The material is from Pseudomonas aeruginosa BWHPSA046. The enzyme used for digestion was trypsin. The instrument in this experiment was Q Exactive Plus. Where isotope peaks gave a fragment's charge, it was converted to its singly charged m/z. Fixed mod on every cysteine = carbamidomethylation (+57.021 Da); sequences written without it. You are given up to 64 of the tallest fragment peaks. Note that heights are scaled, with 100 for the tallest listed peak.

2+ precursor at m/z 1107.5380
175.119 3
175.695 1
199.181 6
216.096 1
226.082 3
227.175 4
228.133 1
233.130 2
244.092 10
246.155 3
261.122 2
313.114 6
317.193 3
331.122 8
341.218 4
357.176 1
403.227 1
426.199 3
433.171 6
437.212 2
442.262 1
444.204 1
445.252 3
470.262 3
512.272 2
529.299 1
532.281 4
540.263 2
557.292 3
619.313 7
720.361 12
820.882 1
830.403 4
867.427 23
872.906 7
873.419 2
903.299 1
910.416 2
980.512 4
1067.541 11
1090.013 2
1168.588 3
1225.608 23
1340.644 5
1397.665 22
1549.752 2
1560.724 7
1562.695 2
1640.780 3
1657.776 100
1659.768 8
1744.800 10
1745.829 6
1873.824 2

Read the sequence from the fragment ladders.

At charge 2+, a precursor m/z of 1107.5380 gives a neutral mass of 2213.061 Da.

Stepping through the y ions from the C-terminus, beginning from water plus a proton (19.018):
y1 175.119: +156.101 = R
y2 246.155: +71.036 = A
y3 317.193: +71.038 = A
y(n) 445.252: +128.059 = possibly Q, or A + G
y(n) 532.281: +87.029 = S
y(n) 619.313: +87.032 = S
y(n) 720.361: +101.048 = T
y(n) 867.427: +147.066 = F
y(n) 980.512: +113.085 = L/I
y(n) 1067.541: +87.029 = S
y(n) 1168.588: +101.047 = T
y(n) 1225.608: +57.020 = G
y(n) 1340.644: +115.036 = maybe D
y(n) 1397.665: +57.021 = G
y(n) 1560.724: +163.059 = Y
y(n) 1657.776: +97.052 = P
y(n) 1744.800: +87.024 = S
From the last y ion to the whole peptide (MH+): 469.27 = an open gap

b series, reading in from the N-terminus, initial value a proton (1.007):
b2 227.175: +226.168 = maybe L/I + L/I
b3 341.218: +114.043 = N
b4 470.262: +129.044 = E
b5 557.292: +87.030 = S

Sequence with mass gaps: <gap 226.168>NESPYG<gap 115.036>GTSLFTSS<gap 128.059>AAR. L is written for L/I.

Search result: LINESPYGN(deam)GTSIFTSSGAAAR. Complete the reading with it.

226.168: LI, 226.168 by calculation
115.036: N(deam), 115.027 by calculation
128.059: GA, 128.059 by calculation
Peptide mass: 2213.060 Da (calculated).

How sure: 99%
Matched peaks:
- 175.119: y1
- 246.155: y2
- 317.193: y3
- 445.252: y5
- 532.281: y6
- 619.313: y7
- 720.361: y8
- 867.427: y9
- 980.512: y10
- 1067.541: y11
- 1168.588: y12
- 1225.608: y13
- 1340.644: y14
- 1397.665: y15
- 1560.724: y16
- 1657.776: y17
- 1744.800: y18
- 872.906: y18++
- 227.175: b2
- 341.218: b3
- 470.262: b4
- 557.292: b5
- 820.882: y17-NH3++
- 540.263: b5-NH3
- 199.181: a2
- 442.262: a4
- 529.299: a5
- 216.096: int(SGA)
- 226.082: int(NE-H2O)
- 228.133: int(IN)
- 233.130: int(PY-CO)
- 244.092: int(NE)
- 261.122: int(PY)
- 313.114: int(NES-H2O)
- 331.122: int(NES)
- 357.176: int(INE)
- 433.171: int(PYGN(deam))
- 444.204: int(INES)